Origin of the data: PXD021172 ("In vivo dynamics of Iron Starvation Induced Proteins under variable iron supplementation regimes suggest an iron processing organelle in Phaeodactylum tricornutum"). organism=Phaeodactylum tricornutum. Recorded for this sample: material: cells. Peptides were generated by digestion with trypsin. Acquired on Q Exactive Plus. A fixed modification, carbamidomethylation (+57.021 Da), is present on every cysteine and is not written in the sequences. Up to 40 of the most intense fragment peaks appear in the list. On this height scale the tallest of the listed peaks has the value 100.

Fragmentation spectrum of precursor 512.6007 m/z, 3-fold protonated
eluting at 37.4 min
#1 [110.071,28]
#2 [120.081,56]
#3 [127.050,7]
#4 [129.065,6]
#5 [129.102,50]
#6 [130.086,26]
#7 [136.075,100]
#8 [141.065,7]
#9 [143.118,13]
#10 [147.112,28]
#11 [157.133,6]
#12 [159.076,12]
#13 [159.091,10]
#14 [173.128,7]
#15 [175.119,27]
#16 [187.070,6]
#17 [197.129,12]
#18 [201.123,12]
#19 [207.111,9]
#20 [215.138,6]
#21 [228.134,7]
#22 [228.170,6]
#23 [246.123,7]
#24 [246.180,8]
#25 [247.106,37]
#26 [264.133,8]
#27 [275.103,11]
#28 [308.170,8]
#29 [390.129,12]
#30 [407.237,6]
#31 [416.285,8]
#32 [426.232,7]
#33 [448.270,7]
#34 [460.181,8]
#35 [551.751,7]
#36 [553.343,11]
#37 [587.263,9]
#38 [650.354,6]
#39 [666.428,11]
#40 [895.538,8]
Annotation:
147.11  y1
246.18  y2
173.13  y3 2+
416.29  y4
553.34  y5
666.43  y6
895.54  y8
448.27  y8 2+
129.10  y1-H2O
130.09  y1-NH3
228.17  y2-H2O
275.10  b2-NH3
390.13  b3-NH3
460.18  b4-H2O
551.75  b9-H2O 2+
587.26  b10-H2O 2+
264.13  a2
159.08  internal-DA-CO
187.07  internal-DA
308.17  internal-HAV
407.24  internal-HAVV
110.07  imm. H
136.08  imm. Y
Best match: QYDAYTQLHAVVK
Conf.: very high, 99%
PTMs: none
Calculated mass: 1534.7780 Da
Cleavages seen: 7 of 12
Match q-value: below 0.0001
Protein: Dynein heavy chain, cytoplasmic (DHC1, B7GDZ2)